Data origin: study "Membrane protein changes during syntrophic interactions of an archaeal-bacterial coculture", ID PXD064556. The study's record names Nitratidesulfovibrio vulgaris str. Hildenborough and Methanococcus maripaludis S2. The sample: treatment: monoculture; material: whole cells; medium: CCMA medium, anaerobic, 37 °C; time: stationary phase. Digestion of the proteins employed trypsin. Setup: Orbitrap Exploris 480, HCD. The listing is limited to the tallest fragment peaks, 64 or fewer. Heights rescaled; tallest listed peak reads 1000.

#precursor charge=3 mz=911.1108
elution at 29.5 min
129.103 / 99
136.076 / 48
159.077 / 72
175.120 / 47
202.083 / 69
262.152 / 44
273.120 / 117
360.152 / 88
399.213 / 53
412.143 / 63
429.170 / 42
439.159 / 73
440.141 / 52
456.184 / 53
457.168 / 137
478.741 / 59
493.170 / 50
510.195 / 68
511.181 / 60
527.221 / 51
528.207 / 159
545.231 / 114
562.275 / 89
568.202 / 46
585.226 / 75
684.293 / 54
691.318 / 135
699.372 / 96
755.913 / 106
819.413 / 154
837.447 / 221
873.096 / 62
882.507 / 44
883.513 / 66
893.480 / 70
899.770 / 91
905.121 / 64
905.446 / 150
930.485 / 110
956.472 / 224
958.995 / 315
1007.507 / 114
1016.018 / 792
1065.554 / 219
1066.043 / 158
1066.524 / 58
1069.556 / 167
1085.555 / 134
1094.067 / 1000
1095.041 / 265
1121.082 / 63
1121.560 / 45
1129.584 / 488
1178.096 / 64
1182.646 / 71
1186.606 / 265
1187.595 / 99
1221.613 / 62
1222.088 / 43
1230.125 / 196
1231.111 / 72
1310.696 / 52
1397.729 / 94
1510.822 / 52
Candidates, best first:
  TGNSNAGVNGWYLSQILHKEYHSR [45%]
  TGNSNAGVNGWYLSQLLHKEYHSR [45%]
The sequence fits with Ile and with Leu.
Precursor neutral mass: 2730.311 Da
Assigned peaks, taking the likeliest candidate:
175.12	y1 +R
262.15	y2 +S
399.21	y3 +H
562.28	y4 +Y
691.32	y5 +E
819.41	y6 +K
956.47	y7 +H
478.74	y7^2
1069.56	y8 +L
1182.65	y9 +I
1310.70	y10 +Q
1397.73	y11 +S
699.37	y11^2
1510.82	y12 +L
755.91	y12^2
837.45	y13^2 +Y
930.49	y14^2 +W
959.00	y15^2 +G
1016.02	y16^2 +N
1065.55	y17^2 +V
1094.07	y18^2 +G
1129.58	y19^2 +A
1186.61	y20^2 +N
1230.13	y21^2 +S
159.08	b2 +TG
273.12	b3 +N
360.15	b4 +S
545.23	b6 +NA
1085.56	b20^2
1007.51	y16-NH3^2
1121.08	y19-NH3^2
1178.10	y20-NH3^2
1221.61	y21-NH3^2
456.18	b5-H2O
457.17	b5-NH3
527.22	b6-H2O
528.21	b6-NH3
585.23	b7-NH3
684.29	b8-NH3
905.12	parent-H2O^3
905.45	parent-NH3^3
202.08	int. NS
136.08	immonium Y